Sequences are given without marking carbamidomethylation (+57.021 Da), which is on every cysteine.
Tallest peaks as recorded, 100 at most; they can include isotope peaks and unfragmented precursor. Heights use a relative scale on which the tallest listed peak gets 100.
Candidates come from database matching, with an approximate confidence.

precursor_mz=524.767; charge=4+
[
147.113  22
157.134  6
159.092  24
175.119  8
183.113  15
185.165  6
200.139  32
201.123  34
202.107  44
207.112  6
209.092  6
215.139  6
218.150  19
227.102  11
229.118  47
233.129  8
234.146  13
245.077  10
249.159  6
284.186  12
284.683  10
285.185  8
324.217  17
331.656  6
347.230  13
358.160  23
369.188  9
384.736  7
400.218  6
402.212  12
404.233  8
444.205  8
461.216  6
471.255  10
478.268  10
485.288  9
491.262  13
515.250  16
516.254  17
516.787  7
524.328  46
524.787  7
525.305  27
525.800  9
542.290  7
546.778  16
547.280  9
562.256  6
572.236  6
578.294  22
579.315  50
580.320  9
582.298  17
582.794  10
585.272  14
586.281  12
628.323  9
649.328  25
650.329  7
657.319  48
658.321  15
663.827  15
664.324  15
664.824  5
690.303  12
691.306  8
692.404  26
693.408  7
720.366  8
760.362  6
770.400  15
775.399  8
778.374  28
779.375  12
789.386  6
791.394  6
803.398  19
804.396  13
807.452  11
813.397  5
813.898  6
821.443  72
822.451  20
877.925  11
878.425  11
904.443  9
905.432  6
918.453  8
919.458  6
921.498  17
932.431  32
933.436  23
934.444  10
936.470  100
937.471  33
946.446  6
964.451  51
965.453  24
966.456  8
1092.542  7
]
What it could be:
#1 AAAKEADLYAKWEASSWAK (very strong)
Mods: none | Matched intensity: 38% | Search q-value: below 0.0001 | Protein match: Large ribosomal subunit protein eL14 domain-containing protein (Esi_0118_0023, D7FI71) | Measured neutral mass: 2095.039 Da
Peak annotations: 147.11: y1 +K; 218.15: y2 +A; 404.23: y3 +W; 491.26: y4 +S; 578.29: y5 +S; 649.33: y6 +A; 778.37: y7 +E; 964.45: y8 +W; 1092.54: y9 +K; 546.78: y9^2+; 582.30: y10^2+ +A; 663.83: y11^2+ +Y; 720.37: y12^2+ +L; 813.40: y14^2+ +AD; 877.93: y15^2+ +E; 628.32: y16^3+ +K; 471.26: b5; 542.29: b6 +A; 657.32: b7 +D; 770.40: b8 +L; 803.40: b15^2+; 200.14: y2-H2O; 201.12: y2-NH3; 760.36: y7-H2O; 946.45: y8-H2O; 400.22: int AAKE; 444.21: int KEAD; 159.09: Imm-W; 547.28: y9^2+ 13C; 582.79: y10^2+ 13C; 650.33: y6 13C; 658.32: b7 13C; 664.32: y11^2+ 13C; 664.82: y11^2+ 13C2; 779.38: y7 13C; 813.90: y14^2+ 13C; 878.43: y15^2+ 13C; 965.45: y8 13C; 966.46: y8 13C2
Probably co-isolated: IDEITMLSK, 2+, precursor 525.28. Ions: 229.12: b2; 234.15: y2; 347.23: y3; 358.16: b3; 478.27: y4; 579.32: y5; 692.40: y6; 821.44: y7; 936.47: y8

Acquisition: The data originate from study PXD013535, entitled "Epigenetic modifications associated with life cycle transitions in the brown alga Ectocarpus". Taxonomy: Ectocarpus siliculosus. Recorded for this sample: strain: Ec32; material: histones from isolated nuclei; extract: acid-extracted histones, SDS-PAGE gel band, protease digest. Enzymatic digestion was performed using trypsin. The fragmentation method was HCD, and the measurements were made on Q Exactive HF-X.